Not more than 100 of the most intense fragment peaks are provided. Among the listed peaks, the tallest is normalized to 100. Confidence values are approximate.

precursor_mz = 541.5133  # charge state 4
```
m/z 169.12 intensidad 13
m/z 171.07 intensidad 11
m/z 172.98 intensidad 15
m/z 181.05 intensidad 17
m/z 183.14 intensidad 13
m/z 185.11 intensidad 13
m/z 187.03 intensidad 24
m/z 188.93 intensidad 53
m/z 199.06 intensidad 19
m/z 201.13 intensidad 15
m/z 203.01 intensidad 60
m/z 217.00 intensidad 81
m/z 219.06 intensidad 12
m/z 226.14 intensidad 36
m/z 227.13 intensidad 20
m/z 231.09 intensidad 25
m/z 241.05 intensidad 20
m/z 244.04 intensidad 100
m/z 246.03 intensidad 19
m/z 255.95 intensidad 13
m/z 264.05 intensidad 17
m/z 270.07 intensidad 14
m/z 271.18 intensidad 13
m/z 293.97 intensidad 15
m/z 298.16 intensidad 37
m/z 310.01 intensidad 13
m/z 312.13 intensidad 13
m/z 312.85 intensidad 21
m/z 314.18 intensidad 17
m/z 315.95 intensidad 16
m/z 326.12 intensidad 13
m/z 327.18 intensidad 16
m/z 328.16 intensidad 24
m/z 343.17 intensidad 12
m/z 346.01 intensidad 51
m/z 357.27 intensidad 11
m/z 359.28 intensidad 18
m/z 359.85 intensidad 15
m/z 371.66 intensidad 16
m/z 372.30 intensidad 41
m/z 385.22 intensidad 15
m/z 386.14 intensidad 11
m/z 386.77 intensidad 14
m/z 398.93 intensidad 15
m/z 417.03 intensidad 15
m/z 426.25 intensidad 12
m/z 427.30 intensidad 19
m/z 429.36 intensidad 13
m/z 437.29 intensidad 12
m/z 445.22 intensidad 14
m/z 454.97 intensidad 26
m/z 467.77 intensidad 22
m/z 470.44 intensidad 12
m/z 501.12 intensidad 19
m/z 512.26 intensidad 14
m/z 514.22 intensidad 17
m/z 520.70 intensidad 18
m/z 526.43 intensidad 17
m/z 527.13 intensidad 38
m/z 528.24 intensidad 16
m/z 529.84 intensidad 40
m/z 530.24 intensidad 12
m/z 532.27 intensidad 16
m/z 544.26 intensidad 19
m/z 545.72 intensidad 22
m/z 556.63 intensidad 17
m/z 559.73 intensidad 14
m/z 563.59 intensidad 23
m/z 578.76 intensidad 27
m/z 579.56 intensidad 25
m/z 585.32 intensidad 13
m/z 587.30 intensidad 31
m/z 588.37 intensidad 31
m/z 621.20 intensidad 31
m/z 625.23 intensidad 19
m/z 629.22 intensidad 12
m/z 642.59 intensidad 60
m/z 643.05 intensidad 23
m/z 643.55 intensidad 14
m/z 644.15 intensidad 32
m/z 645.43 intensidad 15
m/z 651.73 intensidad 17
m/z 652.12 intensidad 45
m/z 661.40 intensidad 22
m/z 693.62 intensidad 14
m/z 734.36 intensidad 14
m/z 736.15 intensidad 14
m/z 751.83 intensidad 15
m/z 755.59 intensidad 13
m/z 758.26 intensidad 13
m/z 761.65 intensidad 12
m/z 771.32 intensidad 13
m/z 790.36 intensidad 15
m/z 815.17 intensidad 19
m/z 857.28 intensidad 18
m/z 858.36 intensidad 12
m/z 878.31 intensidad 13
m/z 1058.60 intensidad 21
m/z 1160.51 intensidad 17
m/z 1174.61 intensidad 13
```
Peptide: SEVSEEVTEN[Deamidated]GTEEAAKKPK (0.95)
Elemental formula: C89H147N23O39; Calculated monoisotopic mass: 2162.0227 Da; Mass error: +0.7 ppm; Source protein: DNA-directed RNA polymerase I subunit RPA43 (POLR1F, Q3B726); Location: 208-227; Observed mass: 2162.024 Da
Peak annotations: a2 = 188.93, b2-H2O = 199.06, b2 = 217.00, y2-H2O = 226.14, y2 = 244.04, b3-H2O = 298.16, y3 = 372.30, b5-H2O = 514.22, y10²⁺ = 529.84, b5 = 532.27, y11²⁺ = 587.30, y6 = 642.59, y12²⁺ = 652.12, b6 = 661.40, y14²⁺ = 751.83, y7 = 771.32, y10 = 1058.60

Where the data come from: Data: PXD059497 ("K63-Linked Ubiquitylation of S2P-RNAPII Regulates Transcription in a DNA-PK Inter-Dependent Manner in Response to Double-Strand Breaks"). Source species: Homo sapiens. The sample: strain: U2OS; material: cell lysate immunoprecipitate; treatment: neocarzinostatin; time: 2 h; antibody: S2P-RNAPII; extract: immunoprecipitation, on-bead digestion. The protein sample was treated with trypsin for digestion. Instrument: Orbitrap Fusion Lumos, HCD. Fragment tolerance: 0.5 m/z.